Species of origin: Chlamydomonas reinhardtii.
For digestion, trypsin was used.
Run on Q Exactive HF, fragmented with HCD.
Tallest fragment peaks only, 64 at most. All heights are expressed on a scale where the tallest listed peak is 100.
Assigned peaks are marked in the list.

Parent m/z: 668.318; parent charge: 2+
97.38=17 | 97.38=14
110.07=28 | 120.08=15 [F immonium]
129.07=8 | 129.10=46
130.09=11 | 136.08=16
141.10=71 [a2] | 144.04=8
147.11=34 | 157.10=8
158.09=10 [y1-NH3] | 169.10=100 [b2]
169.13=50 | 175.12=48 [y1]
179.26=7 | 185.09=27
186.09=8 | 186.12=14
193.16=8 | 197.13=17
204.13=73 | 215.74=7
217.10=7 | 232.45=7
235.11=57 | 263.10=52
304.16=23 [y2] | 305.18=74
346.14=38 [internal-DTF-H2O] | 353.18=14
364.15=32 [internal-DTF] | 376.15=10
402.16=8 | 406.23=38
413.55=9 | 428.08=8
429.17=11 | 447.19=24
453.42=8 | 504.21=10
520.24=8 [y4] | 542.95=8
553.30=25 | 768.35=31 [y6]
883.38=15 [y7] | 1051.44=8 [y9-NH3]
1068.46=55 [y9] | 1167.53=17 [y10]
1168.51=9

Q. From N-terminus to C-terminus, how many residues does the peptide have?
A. Its length is 12 residues.

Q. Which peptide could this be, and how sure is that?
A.
1) APVGQDTFSEER (secure, 99%)

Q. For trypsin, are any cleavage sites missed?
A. It has none.

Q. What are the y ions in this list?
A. y1, y2, y4, y6, y7, y9 and y10.

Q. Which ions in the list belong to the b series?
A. b2.

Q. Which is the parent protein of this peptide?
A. Trichohyalin-plectin-homology domain-containing protein (CHLRE_02g078550v5, A0A2K3E0E3), residues 20 to 31.